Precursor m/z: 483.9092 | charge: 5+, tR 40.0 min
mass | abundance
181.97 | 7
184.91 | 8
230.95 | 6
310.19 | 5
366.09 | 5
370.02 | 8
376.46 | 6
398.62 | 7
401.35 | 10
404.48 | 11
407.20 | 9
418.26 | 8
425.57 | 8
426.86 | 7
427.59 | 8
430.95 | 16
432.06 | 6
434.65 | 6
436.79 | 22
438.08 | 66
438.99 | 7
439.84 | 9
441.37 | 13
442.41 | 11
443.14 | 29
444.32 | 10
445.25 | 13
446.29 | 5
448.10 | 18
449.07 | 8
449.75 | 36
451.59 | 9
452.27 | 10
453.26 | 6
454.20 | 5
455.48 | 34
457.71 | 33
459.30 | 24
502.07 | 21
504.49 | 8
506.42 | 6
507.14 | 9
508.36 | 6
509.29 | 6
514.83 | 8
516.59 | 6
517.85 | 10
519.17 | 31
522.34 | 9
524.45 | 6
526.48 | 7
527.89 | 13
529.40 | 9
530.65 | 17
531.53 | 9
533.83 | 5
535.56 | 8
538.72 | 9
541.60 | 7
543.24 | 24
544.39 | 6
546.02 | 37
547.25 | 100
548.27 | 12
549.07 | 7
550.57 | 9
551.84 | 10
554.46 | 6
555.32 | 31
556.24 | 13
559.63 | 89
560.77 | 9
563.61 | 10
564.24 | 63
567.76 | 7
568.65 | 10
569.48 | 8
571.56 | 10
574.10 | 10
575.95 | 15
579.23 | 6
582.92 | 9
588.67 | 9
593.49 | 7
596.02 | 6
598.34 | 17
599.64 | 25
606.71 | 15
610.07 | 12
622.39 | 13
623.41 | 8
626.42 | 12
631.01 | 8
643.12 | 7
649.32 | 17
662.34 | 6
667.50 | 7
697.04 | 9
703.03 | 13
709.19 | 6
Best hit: DDLKKLNKNKKLVKKLAKKY, probability 99%
Modified residues: none; Elemental formula: C111H199N31O28; Theoretical neutral mass: 2414.5101 Da; Mass error: -0.2 ppm; Share of listed intensity explained: 15%; Backbone bonds with an ion: 9 of 19; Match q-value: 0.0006; Precursor neutral mass: 2414.510 Da
Annotated peaks: [(438.08, "y3"), (546.02, "y9++"), (449.75, "y11+++"), (599.64, "b10++"), (622.39, "y5"), (610.07, "y10++"), (181.97, "y1"), (438.99, "y3 iso1"), (230.95, "b2"), (509.29, "y4"), (310.19, "y2")]

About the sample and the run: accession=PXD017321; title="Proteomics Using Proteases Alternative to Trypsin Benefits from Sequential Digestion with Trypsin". Sample source (organism): Schizosaccharomyces pombe OY26. Sample conditions: strain: oy26; material: whole cell lysate; extract: in-gel digest with AspN. The peptides come from proteins digested with Asp-N. The spectra come from LTQ Orbitrap Elite, and fragmentation was by CID. Low-resolution MS/MS; allow 0.5 m/z on fragment masses.